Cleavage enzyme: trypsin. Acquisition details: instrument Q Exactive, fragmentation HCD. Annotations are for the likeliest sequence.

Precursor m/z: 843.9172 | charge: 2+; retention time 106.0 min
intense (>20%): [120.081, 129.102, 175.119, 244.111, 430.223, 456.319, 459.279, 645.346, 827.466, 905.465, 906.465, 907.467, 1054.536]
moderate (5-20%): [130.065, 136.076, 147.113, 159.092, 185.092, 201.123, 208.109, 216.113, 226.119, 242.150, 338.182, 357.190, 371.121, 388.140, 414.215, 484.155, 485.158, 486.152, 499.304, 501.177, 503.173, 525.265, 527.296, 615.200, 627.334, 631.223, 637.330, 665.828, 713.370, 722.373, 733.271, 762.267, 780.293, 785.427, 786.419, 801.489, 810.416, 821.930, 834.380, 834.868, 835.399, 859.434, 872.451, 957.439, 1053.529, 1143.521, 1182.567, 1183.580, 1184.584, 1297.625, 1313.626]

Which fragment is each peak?
175.119,y1
459.279,y3
244.111,b2
645.346,y5
430.223,y7^2
414.215,b4
835.399,precursor-NH3^2
499.304,a5
159.092,immonium W
859.434,y7
527.296,b5
627.334,y5-H2O
1143.521,y9-NH3
722.373,y12^2
665.828,y11^2
713.370,b6
357.190,b3
216.113,a2
1313.626,y11-NH3
957.439,y8-NH3
637.330,y10^2

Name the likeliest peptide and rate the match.
GWLGLWDVDADQRR (prob. 99%)

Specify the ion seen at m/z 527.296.
m/z: 527.296 | Ion: b5 | Description: the first 5 residues (GWLGL), charge 1+

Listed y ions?
y1, y3, y5, y7, y10, y11 and y12.

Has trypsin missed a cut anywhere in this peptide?
n = 1; after R13.

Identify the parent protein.
Eukaryotic translation initiation factor 3 subunit M (v1g192238, A7SPX9), residues 151 to 164.